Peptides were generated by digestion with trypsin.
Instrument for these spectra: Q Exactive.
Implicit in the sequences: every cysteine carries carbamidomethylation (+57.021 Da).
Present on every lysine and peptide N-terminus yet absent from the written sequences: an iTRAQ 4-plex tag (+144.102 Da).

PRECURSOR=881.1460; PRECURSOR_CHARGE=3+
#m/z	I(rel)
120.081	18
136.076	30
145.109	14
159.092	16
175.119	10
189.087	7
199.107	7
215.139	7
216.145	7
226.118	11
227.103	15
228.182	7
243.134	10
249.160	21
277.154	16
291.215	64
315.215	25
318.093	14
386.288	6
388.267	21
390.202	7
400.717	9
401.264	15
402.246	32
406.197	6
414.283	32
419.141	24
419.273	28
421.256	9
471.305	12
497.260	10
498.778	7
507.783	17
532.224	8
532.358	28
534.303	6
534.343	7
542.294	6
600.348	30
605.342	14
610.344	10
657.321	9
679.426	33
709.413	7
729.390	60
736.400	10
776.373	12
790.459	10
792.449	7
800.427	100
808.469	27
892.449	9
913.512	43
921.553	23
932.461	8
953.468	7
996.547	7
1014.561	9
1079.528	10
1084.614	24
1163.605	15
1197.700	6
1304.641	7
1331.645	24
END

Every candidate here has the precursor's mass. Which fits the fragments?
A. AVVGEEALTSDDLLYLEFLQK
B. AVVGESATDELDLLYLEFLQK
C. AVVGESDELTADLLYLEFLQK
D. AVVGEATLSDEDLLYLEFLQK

Best fit: A
The b and y ions that match come to 18 for A, 14 for B, 14 for C and 14 for D.

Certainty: 99%
Peak labels:
- immonium F, 120.081
- immonium Y, 136.076
- intact tag, 145.109
- int TS, 189.087
- int LT, 215.139
- b1, 216.145
- int LE, 243.134
- int LY-CO, 249.160
- int LY, 277.154
- y1, 291.215
- b2, 315.215
- int SDD, 318.093
- a3, 386.288
- int LEF, 390.202
- y2-H2O, 401.264
- y2-NH3, 402.246
- int YLE, 406.197
- b3, 414.283
- int TSDD, 419.141
- y2, 419.273
- b4, 471.305
- y3, 532.358
- y7-NH3(2+), 534.303
- b5, 600.348
- y4, 679.426
- b6, 729.390
- y5-H2O, 790.459
- b7, 800.427
- y5, 808.469
- b8, 913.512
- y6, 921.553
- b9-H2O, 996.547
- b9, 1014.561
- y7, 1084.614
- y8, 1197.700
- b12, 1331.645